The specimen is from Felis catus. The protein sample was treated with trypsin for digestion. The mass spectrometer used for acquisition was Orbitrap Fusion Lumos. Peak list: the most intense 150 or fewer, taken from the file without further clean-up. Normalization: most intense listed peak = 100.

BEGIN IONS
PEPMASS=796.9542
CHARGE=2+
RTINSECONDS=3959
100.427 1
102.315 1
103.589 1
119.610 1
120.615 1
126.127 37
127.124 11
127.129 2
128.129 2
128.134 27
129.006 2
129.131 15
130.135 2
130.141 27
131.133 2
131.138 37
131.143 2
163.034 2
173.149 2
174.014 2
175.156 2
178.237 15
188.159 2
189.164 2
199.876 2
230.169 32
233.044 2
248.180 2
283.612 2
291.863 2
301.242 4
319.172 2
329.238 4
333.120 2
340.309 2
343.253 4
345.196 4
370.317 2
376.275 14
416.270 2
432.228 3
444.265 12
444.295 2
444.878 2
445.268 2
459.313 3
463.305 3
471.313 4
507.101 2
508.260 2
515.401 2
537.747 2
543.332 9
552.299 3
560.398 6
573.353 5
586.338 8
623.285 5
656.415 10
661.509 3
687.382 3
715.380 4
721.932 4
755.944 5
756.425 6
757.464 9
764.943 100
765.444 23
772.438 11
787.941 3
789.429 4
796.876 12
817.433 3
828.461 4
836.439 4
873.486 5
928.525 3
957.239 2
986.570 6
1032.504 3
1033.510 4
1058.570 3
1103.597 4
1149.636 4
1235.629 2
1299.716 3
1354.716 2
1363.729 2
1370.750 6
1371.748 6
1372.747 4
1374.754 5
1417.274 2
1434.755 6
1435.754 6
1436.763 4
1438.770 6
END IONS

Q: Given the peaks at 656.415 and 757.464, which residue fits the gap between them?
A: Here the gap is 101.049, a match for threonine (T) with its residue mass of 101.048.

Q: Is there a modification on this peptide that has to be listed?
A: Yes. Present: a TMT 6/10/11-plex tag on the N-terminus, oxidation on M8 and a TMT 6/10/11-plex tag on K10.

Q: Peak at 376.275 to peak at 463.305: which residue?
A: gap=87.030; residue=serine (S); residue mass=87.032

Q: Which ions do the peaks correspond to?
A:
  376.275 y(1)+ +K(tmt)
  463.305 y(2)+ +S
  836.439 y(5)+ +PEM(ox)
  1149.636 y(8)+ +VLT
  345.196 b(1)+ +(tmt)-D
  444.265 b(2)+ +V
  543.332 b(3)+ +V
  656.415 b(4)+ +L
  757.464 b(5)+ +T
  772.438 y(5)-CH4SO+
  873.486 y(6)-CH4SO+
  986.570 y(7)-CH4SO+
  416.270 a(2)+
  787.941 parent-H2O++
  230.169 whole tag
  126.127 tag reporter
  127.124 tag reporter
  127.129 tag reporter
  128.129 tag reporter
  128.134 tag reporter
  129.131 tag reporter
  130.135 tag reporter
  130.141 tag reporter
  131.133 tag reporter
  131.138 tag reporter
  131.143 tag reporter
  445.268 b(2)+ M+1

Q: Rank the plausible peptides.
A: (tmt)-DVVLTPEM(ox)SK(tmt)
Confidence: high, 99%
Could also be: none

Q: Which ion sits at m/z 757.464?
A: Ion: b(5)+. m/z: 757.464. Corresponds to the first 5 residues (DVVLT), charge 1+.